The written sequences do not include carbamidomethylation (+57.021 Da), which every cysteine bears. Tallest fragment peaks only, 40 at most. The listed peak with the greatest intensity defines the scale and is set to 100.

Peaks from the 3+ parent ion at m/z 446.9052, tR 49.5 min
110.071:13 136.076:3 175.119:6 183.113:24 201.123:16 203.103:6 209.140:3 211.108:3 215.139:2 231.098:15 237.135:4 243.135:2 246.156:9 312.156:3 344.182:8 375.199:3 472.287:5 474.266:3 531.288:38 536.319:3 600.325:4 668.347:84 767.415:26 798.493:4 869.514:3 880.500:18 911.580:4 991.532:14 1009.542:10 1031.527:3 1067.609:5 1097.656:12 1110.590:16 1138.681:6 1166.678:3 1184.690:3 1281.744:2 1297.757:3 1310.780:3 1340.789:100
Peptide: EVTELVHGVEAR
Match confidence: confident
Mods: none | Chemical formula: C57H95N17O20 | Calculated monoisotopic mass: 1337.6939 Da | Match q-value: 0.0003 | Measured neutral mass: 1337.694 Da | Order not fixed by the main ion series: E1-V2
Ion assignments: 110.071 imm H, 175.119 y1, 201.123 a2, 203.103 int TE-28, 209.140 int VH-28, 211.108 b2-18, 215.139 int EL-28, 231.098 int TE, 237.135 int VH, 243.135 int EL, 246.156 y2, 312.156 b3-18, 344.182 int TEL, 375.199 y3, 474.266 y4, 531.288 y5, 668.347 y6, 767.415 y7, 880.500 y8, 991.532 y9-18, 1009.542 y9, 1110.590 y10
Looks chimeric with: SRWLGIRPTVR, charge 3, m/z 447.60; its peaks: 472.287 y4, 600.325 b5, 798.493 y7, 869.514 b7, 911.580 y8, 1067.609 b9, 1097.656 y9, 1166.678 b10

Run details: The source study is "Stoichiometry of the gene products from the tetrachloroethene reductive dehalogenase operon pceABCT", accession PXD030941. The sample was digested using trypsin. The mass spectrometer was Orbitrap Exploris 480.